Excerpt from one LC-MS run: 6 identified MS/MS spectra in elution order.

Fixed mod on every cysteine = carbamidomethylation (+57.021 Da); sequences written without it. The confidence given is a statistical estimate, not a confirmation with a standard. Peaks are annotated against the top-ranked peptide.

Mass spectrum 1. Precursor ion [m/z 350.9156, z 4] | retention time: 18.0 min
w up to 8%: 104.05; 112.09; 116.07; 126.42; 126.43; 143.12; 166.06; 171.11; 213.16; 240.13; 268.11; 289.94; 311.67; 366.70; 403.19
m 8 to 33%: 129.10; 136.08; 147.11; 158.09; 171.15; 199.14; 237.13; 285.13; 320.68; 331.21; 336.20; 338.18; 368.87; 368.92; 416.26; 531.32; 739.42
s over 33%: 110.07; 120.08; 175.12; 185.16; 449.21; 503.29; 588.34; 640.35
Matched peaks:
y1 175.12
y2 338.18
b2 285.13
y1-NH3 158.09
y3-NH3 449.21
immonium M 104.05
immonium H 110.07
immonium R-NH3 112.09
immonium F 120.08
immonium Y 136.08
Peptide candidates:
1. FHKEFMDQYR [fairly high]
Molecular formula: C64H89N17O17S
Calculated mass: 1399.6343 Da

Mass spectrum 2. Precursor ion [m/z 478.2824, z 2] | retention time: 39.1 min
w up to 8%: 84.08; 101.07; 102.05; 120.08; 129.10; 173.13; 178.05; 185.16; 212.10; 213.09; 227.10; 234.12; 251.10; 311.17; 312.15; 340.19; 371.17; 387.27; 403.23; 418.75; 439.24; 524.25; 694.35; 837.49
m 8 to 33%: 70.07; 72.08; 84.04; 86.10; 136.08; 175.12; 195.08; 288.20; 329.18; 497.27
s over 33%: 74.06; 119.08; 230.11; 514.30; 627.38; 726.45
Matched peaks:
y1 175.12
y2 288.20
y4 514.30
y5 627.38
y6 726.45
b2 230.11
b3 329.18
y4-NH3 497.27
y7-NH3 837.49
y7-H2O(2+) 418.75
b2-H2O 212.10
b2-NH3 213.09
b3-H2O 311.17
b3-NH3 312.15
a1 74.06
int PE 227.10
int LPE 340.19
immonium P 70.07
immonium V 72.08
immonium E-H2O 84.04
immonium L/I 86.10
immonium Q 101.07
immonium E 102.05
Peptide candidates:
1. TQVLPELR [high]
Molecular formula: C42H74N12O13
Calculated mass: 954.5498 Da

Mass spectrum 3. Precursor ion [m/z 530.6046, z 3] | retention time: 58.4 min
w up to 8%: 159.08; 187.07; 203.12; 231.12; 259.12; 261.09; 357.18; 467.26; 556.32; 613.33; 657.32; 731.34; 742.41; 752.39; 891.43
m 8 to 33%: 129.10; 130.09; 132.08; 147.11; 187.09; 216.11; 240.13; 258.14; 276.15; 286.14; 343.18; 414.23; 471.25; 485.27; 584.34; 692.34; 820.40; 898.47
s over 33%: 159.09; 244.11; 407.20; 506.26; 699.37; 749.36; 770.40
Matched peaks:
y1 147.11
y2 276.15
y3 407.20
y4 506.26
y5 692.34
y6 749.36
y7 820.40
y8 891.43
b3 286.14
b4 414.23
b5 471.25
b6 584.34
b7 699.37
b8 770.40
b10 898.47
y1-H2O 129.10
y1-NH3 130.09
y6-H2O 731.34
b8-H2O 752.39
a3 258.14
a8 742.41
int DA-CO 159.08
int DA 187.07
int VM-CO 203.12
int GW-CO 216.11
int VM 231.12
int GW 244.11
int ME 261.09
int GWV 343.18
int GIDA 357.18
immonium W 159.09
Peptide candidates:
1. DGIKGIDAAGWVMEK [high]
Molecular formula: C70H112N18O22S
Calculated mass: 1588.7919 Da

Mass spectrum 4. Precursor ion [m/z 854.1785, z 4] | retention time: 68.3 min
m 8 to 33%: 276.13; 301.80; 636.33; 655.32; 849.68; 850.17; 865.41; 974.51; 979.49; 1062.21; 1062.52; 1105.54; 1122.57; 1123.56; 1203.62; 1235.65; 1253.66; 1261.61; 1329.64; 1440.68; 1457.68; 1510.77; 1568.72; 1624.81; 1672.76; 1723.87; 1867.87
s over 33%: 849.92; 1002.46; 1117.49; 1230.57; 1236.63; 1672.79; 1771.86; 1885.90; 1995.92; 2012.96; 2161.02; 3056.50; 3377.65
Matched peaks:
y6 636.33
y8 865.41
y9 1002.46
y10 1117.49
y11 1230.57
y12 1329.64
y15 1672.79
y16 1771.86
y17 1885.90
y19 2161.02
y28 3056.50
b12 1253.66
y13-NH3 1440.68
y14-NH3 1568.72
b6-NH3 655.32
b9-NH3 979.49
b11-H2O 1122.57
b11-NH3 1123.56
b12-H2O 1235.65
b12-NH3 1236.63
b14-H2O 1510.77
b15-H2O 1624.81
parent-H2O(4+) 849.68
parent-NH3(4+) 849.92
int FQ 276.13
parent-NH3(4+) 13C 850.17
Peptide candidates:
1. QTQASRPNIGSLFQNVSQQVLDHNDSSSSLR [fairly high]
Molecular formula: C141H229N47O52
Calculated mass: 3412.6720 Da

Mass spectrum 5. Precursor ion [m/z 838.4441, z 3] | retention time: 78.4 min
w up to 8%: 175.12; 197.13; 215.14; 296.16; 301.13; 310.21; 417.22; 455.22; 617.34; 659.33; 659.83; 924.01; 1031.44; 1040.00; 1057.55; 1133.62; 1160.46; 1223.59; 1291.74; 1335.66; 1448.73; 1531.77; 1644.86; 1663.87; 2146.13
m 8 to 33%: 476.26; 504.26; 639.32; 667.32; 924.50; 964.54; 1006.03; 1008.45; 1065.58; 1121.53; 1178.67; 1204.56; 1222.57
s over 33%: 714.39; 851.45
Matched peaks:
y1 175.12
y6 617.34
y7 714.39
y8 851.45
y9 964.54
y10 1065.58
y11 1178.67
y12 1291.74
y17(2+) 924.01
b3 296.16
b5 504.26
b6 667.32
b9 1008.45
b10 1121.53
b11 1222.57
b12 1335.66
b13 1448.73
y8-H2O(2+) 417.22
b11-H2O 1204.56
b12-H2O(2+) 659.33
b12-NH3(2+) 659.83
b14-H2O 1531.77
b15-H2O 1644.86
a2 197.13
a5 476.26
a6 639.32
int LT 215.14
int HY 301.13
int PDEL 455.22
Peptide candidates:
1. (pyro)-QLAAHYPDELTILTLHPGAVNTR [high]
Molecular formula: C113H177N31O34
Calculated mass: 2512.3074 Da

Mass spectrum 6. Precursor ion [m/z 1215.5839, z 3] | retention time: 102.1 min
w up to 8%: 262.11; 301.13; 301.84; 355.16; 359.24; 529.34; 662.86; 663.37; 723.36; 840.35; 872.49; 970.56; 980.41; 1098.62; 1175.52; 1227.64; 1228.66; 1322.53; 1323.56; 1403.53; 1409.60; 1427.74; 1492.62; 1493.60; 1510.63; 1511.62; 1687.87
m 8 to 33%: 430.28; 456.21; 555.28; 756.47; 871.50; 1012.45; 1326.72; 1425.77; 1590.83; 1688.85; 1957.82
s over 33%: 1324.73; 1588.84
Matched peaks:
y3 359.24
y4 430.28
y5 529.34
y7 756.47
y8 871.50
y9 970.56
y10 1098.62
y12 1324.73
y12(2+) 662.86
y13 1425.77
y14 1588.84
y15 1687.87
b6 555.28
b8 723.36
b11 1012.45
b12 1175.52
b13 1322.53
b14 1409.60
b15 1510.63
b18 1957.82
b15-H2O 1492.62
int WN 301.13
int PEQ 355.16
int TPEQ 456.21
Peptide candidates:
1. VPGSVDPASSDYM(ox)STWNFVYTPEQVDQVVALAR [high]
Molecular formula: C162H242N40O54S
Calculated mass: 3643.7141 Da

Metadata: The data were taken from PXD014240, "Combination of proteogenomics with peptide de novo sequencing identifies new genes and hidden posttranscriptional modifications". Origin (species): Sordaria macrospora. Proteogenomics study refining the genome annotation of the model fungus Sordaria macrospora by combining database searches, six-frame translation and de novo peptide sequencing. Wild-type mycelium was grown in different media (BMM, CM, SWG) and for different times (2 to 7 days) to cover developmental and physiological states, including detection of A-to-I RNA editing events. The sample: strain: R19027 (wild type); genotype: wild type; genome: PRJNA391581; material: mycelium; time: 7 days; medium: BMM liquid medium; method: trypsin digestion, pH 8. Peptides were produced with trypsin as the protease.